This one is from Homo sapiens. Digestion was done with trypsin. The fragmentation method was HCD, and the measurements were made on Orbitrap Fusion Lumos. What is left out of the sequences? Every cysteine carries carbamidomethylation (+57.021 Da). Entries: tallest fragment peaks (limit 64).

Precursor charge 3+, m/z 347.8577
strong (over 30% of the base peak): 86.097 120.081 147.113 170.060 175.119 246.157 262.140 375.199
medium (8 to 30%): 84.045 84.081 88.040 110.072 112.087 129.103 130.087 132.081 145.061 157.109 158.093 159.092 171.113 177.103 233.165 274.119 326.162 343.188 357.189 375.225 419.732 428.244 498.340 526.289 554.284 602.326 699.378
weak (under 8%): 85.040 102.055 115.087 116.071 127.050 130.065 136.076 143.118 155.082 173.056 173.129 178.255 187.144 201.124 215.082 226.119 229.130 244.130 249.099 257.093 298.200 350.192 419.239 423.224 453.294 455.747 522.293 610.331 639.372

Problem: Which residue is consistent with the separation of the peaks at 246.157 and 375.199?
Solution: The spacing comes out at 129.042. That corresponds to glutamate (E), residue mass 129.043.

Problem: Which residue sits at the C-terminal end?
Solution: Arginine [R].

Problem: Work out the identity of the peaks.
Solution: {"84.045": "Imm-E-H2O", "86.097": "Imm-L/I", "102.055": "Imm-E", "112.087": "Imm-R-NH3", "157.109": "y1-H2O", "158.093": "y1-NH3", "159.092": "Imm-W", "175.119": "y1", "229.130": "y2-NH3", "246.157": "y2", "326.162": "b2-NH3", "343.188": "b2", "350.192": "y7++", "357.189": "y3-H2O", "375.199": "y3", "419.239": "y8-H2O++", "419.732": "y8-NH3++", "428.244": "y8++", "526.289": "a5", "554.284": "b5", "602.326": "y6", "699.378": "y7"}

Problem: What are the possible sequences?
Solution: WRPGGIEAR 0.99

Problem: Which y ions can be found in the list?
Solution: y1, y2, y3, y6, y7 and y8.

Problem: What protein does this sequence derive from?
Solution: Thyroid transcription factor 1-associated protein 26 (CCDC59, Q9P031), residues 10 to 18.